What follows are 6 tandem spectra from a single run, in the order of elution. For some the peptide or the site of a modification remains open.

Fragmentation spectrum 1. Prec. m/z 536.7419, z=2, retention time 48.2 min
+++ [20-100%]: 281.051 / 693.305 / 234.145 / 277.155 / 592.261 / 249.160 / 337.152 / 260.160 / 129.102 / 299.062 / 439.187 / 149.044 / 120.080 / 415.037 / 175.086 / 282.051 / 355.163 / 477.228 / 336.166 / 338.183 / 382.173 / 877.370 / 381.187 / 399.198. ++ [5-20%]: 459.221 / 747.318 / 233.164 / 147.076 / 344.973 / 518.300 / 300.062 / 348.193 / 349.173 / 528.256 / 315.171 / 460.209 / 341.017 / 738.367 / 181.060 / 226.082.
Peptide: none found

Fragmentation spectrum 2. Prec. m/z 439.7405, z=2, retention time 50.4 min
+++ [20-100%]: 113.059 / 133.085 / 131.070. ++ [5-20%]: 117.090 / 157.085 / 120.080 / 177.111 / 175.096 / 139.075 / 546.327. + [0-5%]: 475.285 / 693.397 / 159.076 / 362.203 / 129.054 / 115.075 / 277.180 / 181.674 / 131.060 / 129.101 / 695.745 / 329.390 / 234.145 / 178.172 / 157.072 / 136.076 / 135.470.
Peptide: GAQFLQSK
Posterior probability: 75%
Could also be: anything else (prob. 25%)
Interpreted peaks: 234.15 [y2]; 362.20 [y3]; 475.29 [y4]; 129.10 [y1-H2O]; 120.08 [imm F]

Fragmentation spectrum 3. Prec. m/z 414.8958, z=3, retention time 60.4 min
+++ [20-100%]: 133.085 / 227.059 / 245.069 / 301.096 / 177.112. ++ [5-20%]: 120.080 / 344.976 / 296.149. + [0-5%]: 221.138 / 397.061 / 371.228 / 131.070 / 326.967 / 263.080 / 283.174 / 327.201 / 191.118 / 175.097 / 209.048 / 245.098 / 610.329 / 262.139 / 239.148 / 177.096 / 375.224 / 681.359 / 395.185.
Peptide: none found

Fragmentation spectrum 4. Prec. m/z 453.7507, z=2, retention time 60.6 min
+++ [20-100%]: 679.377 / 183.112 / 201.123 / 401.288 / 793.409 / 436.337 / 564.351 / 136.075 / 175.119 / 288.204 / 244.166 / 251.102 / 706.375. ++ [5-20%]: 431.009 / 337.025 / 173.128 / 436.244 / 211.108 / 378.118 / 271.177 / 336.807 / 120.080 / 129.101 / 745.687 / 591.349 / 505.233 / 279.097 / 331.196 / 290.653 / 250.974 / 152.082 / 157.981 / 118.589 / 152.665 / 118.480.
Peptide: ISDFLSPK
Posterior probability: 90%
Interpreted peaks: 244.17 [y2]; 331.20 [y3]; 591.35 [y5]; 706.38 [y6]; 793.41 [y7]; 201.12 [b2]; 129.10 [y1-H2O]; 183.11 [b2-H2O]; 173.13 [a2]; 120.08 [imm F]

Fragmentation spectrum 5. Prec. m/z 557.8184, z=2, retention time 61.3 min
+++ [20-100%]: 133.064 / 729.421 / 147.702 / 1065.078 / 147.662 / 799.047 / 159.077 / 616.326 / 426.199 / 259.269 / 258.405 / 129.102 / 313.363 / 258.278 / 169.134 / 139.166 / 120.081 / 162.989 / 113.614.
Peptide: no peptide assigned

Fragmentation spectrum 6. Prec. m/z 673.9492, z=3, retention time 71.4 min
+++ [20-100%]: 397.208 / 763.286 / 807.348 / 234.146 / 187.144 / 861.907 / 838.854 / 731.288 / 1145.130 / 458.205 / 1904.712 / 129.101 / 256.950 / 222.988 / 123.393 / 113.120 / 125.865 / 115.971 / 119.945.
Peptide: unknown

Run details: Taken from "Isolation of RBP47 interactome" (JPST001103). The sample is from Arabidopsis thaliana. Recorded for this sample: material: leaf; extract: anti-GFP immunoprecipitate, on-bead tryptic digest. Digest: trypsin. The mass spectrometer used for acquisition was LTQ Orbitrap.